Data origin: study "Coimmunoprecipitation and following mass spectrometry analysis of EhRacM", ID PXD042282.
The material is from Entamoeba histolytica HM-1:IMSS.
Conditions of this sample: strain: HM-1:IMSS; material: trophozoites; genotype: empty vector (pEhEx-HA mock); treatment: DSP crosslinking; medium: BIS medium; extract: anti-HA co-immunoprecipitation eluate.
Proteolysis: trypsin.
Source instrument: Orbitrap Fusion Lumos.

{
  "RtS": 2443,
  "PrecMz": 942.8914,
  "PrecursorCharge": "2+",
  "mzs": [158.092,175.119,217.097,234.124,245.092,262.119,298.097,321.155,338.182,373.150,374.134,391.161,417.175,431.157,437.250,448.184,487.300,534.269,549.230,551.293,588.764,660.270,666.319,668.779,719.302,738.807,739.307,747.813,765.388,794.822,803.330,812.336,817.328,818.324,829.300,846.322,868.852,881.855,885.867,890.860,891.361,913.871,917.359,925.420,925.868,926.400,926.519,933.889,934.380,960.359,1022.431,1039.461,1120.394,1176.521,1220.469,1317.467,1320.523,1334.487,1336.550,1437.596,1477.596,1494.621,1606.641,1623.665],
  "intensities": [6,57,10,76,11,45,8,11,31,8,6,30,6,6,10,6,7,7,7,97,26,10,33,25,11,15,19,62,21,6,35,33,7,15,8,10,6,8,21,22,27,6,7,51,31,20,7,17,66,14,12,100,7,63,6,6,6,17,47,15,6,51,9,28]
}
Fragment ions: 175.119 (y1 +R) | 338.182 (y2 +Y) | 437.250 (y3 +V) | 551.293 (y4 +N) | 666.319 (y5 +D) | 765.388 (y6 +V) | 925.420 (y7 +C[Carbamidomethyl]) | 1039.461 (y8 +N) | 1176.521 (y9 +H) | 588.764 (y9++) | 1336.550 (y10 +C[Carbamidomethyl]) | 668.779 (y10++) | 1437.596 (y11 +T) | 719.302 (y11++) | 1494.621 (y12 +G) | 747.813 (y12++) | 1623.665 (y13 +E) | 812.336 (y13++) | 885.867 (y14++ +F) | 262.119 (b2 +NF) | 391.161 (b3 +E) | 448.184 (b4 +G) | 549.230 (b5 +T) | 846.322 (b7 +C[Carbamidomethyl]H) | 960.359 (b8 +N) | 1120.394 (b9 +C[Carbamidomethyl]) | 1334.487 (b11 +VD) | 158.092 (y1-NH3) | 321.155 (y2-NH3) | 534.269 (y4-NH3) | 1022.431 (y8-NH3) | 660.270 (y10-NH3++) | 1477.596 (y12-NH3) | 738.807 (y12-H2O++) | 739.307 (y12-NH3++) | 1606.641 (y13-NH3) | 803.330 (y13-H2O++) | 245.092 (b2-NH3) | 373.150 (b3-H2O) | 374.134 (b3-NH3) | 431.157 (b4-NH3) | 829.300 (b7-NH3) | 1317.467 (b11-NH3) | 234.124 (a2) | 818.324 (a7) | 933.889 (precursor-H2O++) | 934.380 (precursor-NH3++) | 298.097 (internal C[Carbamidomethyl]H)
Hits:
* NFEGTC[Carbamidomethyl]HNC[Carbamidomethyl]VDNVYR: secure
Mods: carbamidomethylation on C6 and carbamidomethylation on C9
Elemental formula: C77H113N25O27S2
Error: +0.2 ppm
Cleavages seen: 14 of 14
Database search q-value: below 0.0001
Protein: Dynamin-like protein (EHI_052740, C4M3R5)
Position in protein: 411-425
Taxon: Entamoeba histolytica
Precursor neutral mass: 1883.768 Da
Stretches of unproven order: none